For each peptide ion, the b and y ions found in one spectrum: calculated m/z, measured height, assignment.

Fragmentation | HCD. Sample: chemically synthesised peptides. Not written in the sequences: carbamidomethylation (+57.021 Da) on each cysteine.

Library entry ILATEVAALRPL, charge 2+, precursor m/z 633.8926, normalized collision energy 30
1040.610  100 y10, 640.414  92 y6, 227.175  76 b2, 739.482  60 y7, 969.573  53 y9, 868.525  41 y8, 229.155  36 y2, 569.377  35 y5, 385.256  25 y3, 498.340  24 y4
1038.631  24 b10, 298.213  20 b3, 528.303  8 b5, 399.260  7 b4, 1153.694  7 y11, 568.345  6 b11^2, 132.102  4 y1, 577.351  4 y11^2, 627.371  4 b6, 519.819  3 b10^2
698.408  3 b7, 769.445  3 b8

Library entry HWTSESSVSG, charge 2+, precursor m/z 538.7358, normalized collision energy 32
163.071  100 y2, 815.332  50 b7, 324.146  37 b2, 641.268  21 b5, 728.300  18 b6, 914.400  17 b8, 425.193  11 b3, 501.220  9 b9^2, 512.225  8 b4, 262.140  5 y3
321.138  4 b5^2

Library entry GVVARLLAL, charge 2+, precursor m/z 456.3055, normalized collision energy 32
656.445  100 y6, 132.102  66 y1, 709.472  66 b7, 755.514  63 y7, 780.509  56 b8, 203.139  39 y2, 157.097  32 b2, 596.388  32 b6, 483.304  22 b5, 585.408  17 y5
256.166  7 b3

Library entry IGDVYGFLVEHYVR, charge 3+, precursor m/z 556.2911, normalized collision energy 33
802.421  100 y6, 641.833  99 y10^2, 703.352  89 y5, 286.140  75 b3, 560.301  69 y9^2, 915.505  65 y7, 1119.595  64 y9, 574.310  59 y4, 777.391  44 y13^2, 175.119  38 y1
458.256  34 y7^2, 171.113  31 b2, 437.251  26 y3, 531.790  25 y8^2, 1282.658  22 y10, 1062.573  20 y8, 691.367  19 y11^2, 401.714  14 y6^2, 748.880  12 y12^2, 274.187  11 y2
385.208  6 b4, 752.361  6 b7, 287.658  5 y4^2, 352.180  2 y5^2

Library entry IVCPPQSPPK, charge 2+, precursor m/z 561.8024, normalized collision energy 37
750.414  100 y7, 341.218  55 y3, 653.362  46 y6, 910.445  30 y8, 375.711  28 y7^2, 213.160  27 b2, 428.250  18 y4, 244.166  11 y2, 455.726  11 y8^2, 373.190  9 b3
327.184  7 y6^2, 147.113  5 y1, 556.309  4 y5, 1009.514  3 y9

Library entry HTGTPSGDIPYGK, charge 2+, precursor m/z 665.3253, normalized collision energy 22
239.114  100 b2, 464.250  95 y4, 1091.537  85 y11, 866.400  73 b9, 577.334  72 y5, 933.468  67 y9, 753.316  62 b8, 397.183  59 b4, 1192.584  35 y12, 204.134  17 y2
596.796  12 y12^2, 1126.516  11 b11, 147.113  7 y1, 367.198  6 y3, 1034.515  6 y10, 1183.538  6 b12, 296.135  5 b3, 467.237  4 y9^2, 482.230  3 b10^2, 517.761  3 y10^2
749.383  3 y7

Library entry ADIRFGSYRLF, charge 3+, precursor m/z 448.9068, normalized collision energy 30
579.825  100 y9^2, 637.338  75 y10^2, 523.283  14 y8^2, 187.071  7 b2, 598.335  7 y4, 742.388  6 y6, 685.367  5 y5, 889.457  5 y7, 435.271  4 y3, 166.086  3 y1
279.170  2 y2, 456.257  2 b4, 533.775  2 b9^2, 660.346  2 b6, 747.378  1 b7

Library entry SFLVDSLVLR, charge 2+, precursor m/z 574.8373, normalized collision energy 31
702.414  100 y6, 801.483  93 y7, 914.567  77 y8, 235.108  73 b2, 348.192  36 b3, 587.388  30 y5, 175.119  7 y1, 387.271  7 y3, 288.203  5 y2, 500.355  5 y4
447.260  3 b4

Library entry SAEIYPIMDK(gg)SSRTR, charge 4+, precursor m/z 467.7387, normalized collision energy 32
547.772  100 y8^2, 652.841  75 y10^2, 604.314  32 y9^2, 424.738  24 y6^2, 482.252  22 y7^2, 159.076  21 b2, 288.119  19 b3, 734.372  18 y11^2, 435.563  17 y10^3, 401.203  11 b4
175.119  10 y1, 564.266  8 b5, 661.319  4 b6, 565.279  3 b14^3, 606.332  3 y5, 594.305  2 y14^3, 848.470  2 y6

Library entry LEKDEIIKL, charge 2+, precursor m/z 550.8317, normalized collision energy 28
260.197  100 y2, 841.467  80 b7, 494.290  69 y8^2, 429.768  67 y7^2, 858.529  67 y7, 728.383  61 b6, 243.134  45 b2, 485.284  36 b8^2, 486.256  30 b4, 730.435  30 y6
615.298  21 b5, 987.572  21 y8, 373.281  17 y3, 615.408  10 y5, 132.102  9 y1, 486.365  7 y4, 969.562  6 b8, 371.229  5 b3, 364.695  1 b6^2

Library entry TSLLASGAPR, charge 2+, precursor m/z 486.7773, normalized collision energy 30
558.299  100 y6, 487.262  61 y5, 671.383  61 y7, 784.468  20 y8, 302.171  19 b3, 400.230  17 y4, 189.087  16 b2, 272.172  5 y2, 175.119  4 y1, 415.255  4 b4
871.500  3 y9, 343.209  2 y3

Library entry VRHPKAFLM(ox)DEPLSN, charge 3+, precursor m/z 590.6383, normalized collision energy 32
133.061  100 y1, 220.093  80 y2, 670.843  70 b11^2, 606.321  36 b10^2, 393.236  34 b3, 775.911  21 b13^2, 719.369  19 b12^2, 256.177  18 b2, 548.808  15 b9^2, 819.427  10 b14^2
475.290  7 b8^2, 618.383  7 b5, 430.230  6 y4, 1340.678  5 b11, 689.421  4 b6, 418.748  3 b7^2, 836.489  3 b7, 309.695  2 b5^2, 345.214  2 b6^2, 490.288  2 b4
949.573  2 b8, 1096.608  2 b9, 1211.635  1 b10

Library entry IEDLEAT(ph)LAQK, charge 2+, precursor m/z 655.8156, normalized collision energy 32
358.161  100 b3, 243.134  92 b2, 1068.497  55 y9, 346.208  37 y3, 459.293  28 y4, 953.470  26 y8, 147.113  19 y1, 275.171  17 y2, 711.344  17 y6, 1197.540  16 y10
840.386  13 y7, 471.245  8 b4, 600.288  5 b5, 640.307  5 y5

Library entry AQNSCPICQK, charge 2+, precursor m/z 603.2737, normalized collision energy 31
645.339  100 y5, 1006.444  80 y8, 200.103  59 b2, 435.202  46 y3, 892.402  35 y7, 805.370  27 y6, 314.146  9 b3, 147.113  7 y1, 275.171  7 y2, 401.178  7 b4
548.286  6 y4, 403.188  3 y6^2, 561.209  3 b5, 771.345  2 b7, 323.173  1 y5^2, 567.755  1 y9^2